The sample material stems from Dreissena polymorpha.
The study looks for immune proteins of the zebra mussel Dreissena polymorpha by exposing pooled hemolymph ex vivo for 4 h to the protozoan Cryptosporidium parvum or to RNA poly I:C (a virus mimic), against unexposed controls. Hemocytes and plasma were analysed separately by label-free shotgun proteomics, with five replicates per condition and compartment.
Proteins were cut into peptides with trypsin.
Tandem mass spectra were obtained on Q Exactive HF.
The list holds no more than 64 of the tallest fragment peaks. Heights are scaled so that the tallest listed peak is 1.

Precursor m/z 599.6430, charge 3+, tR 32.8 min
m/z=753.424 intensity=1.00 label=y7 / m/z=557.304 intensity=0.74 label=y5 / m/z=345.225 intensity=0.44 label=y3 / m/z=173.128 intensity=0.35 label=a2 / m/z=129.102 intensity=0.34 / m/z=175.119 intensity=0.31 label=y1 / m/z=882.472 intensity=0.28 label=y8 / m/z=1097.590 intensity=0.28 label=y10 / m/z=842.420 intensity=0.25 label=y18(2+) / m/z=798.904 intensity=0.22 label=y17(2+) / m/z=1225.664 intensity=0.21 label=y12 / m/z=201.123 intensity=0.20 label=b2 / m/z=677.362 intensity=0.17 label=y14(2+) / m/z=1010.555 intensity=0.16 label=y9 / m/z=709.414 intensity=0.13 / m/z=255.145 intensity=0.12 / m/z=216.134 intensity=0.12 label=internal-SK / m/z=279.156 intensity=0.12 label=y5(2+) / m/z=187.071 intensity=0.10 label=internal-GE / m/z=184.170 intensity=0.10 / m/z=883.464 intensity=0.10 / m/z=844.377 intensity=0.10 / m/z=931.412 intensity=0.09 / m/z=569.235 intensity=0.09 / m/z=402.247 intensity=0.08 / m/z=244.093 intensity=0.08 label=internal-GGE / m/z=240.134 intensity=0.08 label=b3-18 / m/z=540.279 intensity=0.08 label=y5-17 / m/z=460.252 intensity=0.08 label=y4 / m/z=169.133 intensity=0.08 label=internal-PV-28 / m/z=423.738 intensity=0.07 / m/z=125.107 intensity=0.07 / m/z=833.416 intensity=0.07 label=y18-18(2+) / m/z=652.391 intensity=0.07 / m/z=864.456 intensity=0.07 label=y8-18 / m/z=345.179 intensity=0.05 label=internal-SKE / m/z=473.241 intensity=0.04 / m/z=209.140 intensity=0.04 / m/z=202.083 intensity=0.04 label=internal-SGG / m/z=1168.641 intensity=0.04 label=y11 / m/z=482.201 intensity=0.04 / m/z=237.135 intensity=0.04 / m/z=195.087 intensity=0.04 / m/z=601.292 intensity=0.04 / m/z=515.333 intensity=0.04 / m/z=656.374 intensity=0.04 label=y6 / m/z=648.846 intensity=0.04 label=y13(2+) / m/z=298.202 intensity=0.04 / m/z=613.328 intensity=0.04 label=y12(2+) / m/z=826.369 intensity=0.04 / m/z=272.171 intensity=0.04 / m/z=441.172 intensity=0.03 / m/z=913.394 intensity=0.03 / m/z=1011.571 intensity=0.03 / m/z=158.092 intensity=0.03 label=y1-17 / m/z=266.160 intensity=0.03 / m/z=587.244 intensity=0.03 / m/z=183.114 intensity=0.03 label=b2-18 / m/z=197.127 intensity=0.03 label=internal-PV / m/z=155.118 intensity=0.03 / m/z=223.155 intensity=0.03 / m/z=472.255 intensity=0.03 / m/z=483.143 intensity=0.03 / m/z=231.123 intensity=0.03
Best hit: LSGGEGAGASKEPVPDAVR
Confidence in the match: 99%
Modified residues: none
Theoretical neutral mass: 1795.9064 Da
Precursor mass error: +0.4 ppm
Protein match: Uncharacterized protein (DPMN_139757, A0A9D4G9K4)
Residues: 95-113
Measured neutral mass: 1795.907 Da